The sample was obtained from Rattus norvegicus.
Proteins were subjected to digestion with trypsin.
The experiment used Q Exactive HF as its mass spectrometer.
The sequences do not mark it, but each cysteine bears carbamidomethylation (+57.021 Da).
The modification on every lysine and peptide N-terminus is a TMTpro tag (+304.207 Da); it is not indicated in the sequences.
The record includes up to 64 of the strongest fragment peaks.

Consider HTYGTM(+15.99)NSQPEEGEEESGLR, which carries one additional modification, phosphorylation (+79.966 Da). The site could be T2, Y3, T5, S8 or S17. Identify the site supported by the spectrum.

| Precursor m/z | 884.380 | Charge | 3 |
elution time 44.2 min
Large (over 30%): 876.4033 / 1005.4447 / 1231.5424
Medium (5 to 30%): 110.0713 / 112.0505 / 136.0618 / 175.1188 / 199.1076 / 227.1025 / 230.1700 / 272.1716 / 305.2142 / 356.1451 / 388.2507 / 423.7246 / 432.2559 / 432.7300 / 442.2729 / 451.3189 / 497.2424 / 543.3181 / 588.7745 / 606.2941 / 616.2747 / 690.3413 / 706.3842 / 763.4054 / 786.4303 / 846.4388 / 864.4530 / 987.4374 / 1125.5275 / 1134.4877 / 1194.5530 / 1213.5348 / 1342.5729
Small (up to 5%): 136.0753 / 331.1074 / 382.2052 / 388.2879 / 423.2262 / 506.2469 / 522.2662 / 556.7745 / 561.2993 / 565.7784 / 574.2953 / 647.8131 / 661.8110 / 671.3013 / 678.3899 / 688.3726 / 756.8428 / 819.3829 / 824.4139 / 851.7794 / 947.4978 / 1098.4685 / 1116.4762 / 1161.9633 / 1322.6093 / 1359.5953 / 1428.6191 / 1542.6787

The site of modification is S8; the peptide is HTYGTM(+15.99)NS(+79.97)QPEEGEEESGLR. What is seen for b5++ at 432.7300, b5+ at 864.4530 and b7+ at 1125.5275 fits S8 and does not fit T5. Putting the modification on S8 matches b3+ at 706.3842, b4+ at 763.4054 and b7+ at 1125.5275; putting it on Y3 does not. Looking at b2+ at 543.3181, b3+ at 706.3842 and b7+ at 1125.5275, the match is with S8, not with T2.

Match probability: 0.99
Explained peaks: 175.1188 (y1+), 432.2559 (y4+), 561.2993 (y5+), 690.3413 (y6+), 819.3829 (y7+), 876.4033 (y8+), 1005.4447 (y9+), 1134.4877 (y10+), 1231.5424 (y11+), 616.2747 (y11++), 1359.5953 (y12+), 442.2729 (b1+), 543.3181 (b2+), 706.3842 (b3+), 763.4054 (b4+), 382.2052 (b4++), 864.4530 (b5+), 432.7300 (b5++), 506.2469 (b6++), 1125.5275 (b7+), 987.4374 (y9-H2O+), 1116.4762 (y10-H2O+), 1213.5348 (y11-H2O+), 1342.5729 (y12-NH3+), 671.3013 (y12-H2O++), 1428.6191 (y13-H3PO4+), 688.3726 (b3-H2O+), 846.4388 (b5-H2O+), 423.7246 (b5-H2O++), 497.2424 (b6-H2O++), 1194.5530 (b8-H3PO4+), 1322.6093 (b9-H3PO4+), 661.8110 (b9-H3PO4++), 678.3899 (a3+), 199.1076 (int(PE-CO)), 227.1025 (int(PE)), 356.1451 (int(PEE)), 110.0713 (Imm-H), 136.0753 (Imm-Y), 305.2142 (cleaved tag)